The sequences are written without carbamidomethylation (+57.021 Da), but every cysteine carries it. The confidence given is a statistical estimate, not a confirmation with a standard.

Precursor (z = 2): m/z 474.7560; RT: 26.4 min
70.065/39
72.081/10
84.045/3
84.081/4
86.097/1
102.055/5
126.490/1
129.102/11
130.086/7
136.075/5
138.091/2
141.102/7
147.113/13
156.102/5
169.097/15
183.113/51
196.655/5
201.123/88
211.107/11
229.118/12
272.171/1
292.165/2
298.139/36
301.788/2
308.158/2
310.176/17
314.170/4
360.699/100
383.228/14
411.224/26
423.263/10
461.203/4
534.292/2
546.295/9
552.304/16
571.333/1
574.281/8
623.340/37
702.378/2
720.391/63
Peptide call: EVPAEIYK
ID confidence: confident, 99%
Mods: none
Elemental formula: C44H69N9O14
Bonds covered: 6 of 7
Protein's organism: Sordaria macrospora
Order not shown by the fragments: E1-V2
Assignments:
147.113 → y1
310.176 → y2
423.263 → y3
552.304 → y4
623.340 → y5
720.391 → y6
360.699 → y6++
229.118 → b2
129.102 → y1-H2O
130.086 → y1-NH3
292.165 → y2-H2O
534.292 → y4-H2O
702.378 → y6-H2O
211.107 → b2-H2O
308.158 → b3-H2O
102.055 → a1
201.123 → a2
141.102 → internal PA-CO
169.097 → internal PA
298.139 → internal PAE
314.170 → internal AEI
411.224 → internal PAEI
70.065 → Imm-P
72.081 → Imm-V
84.045 → Imm-E-H2O
84.081 → Imm-K-NH3
86.097 → Imm-L/I
136.075 → Imm-Y

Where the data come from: Organism of origin: Sordaria macrospora. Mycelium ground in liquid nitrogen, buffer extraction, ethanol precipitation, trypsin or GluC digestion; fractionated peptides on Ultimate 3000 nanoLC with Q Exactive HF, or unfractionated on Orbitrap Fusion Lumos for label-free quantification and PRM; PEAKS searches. Conditions of this sample: strain: R19027 (wild type); genotype: wild type; genome: PRJNA391581; material: mycelium; time: 7 days; medium: BMM liquid medium; method: trypsin digestion, pH 8. Protease used: trypsin.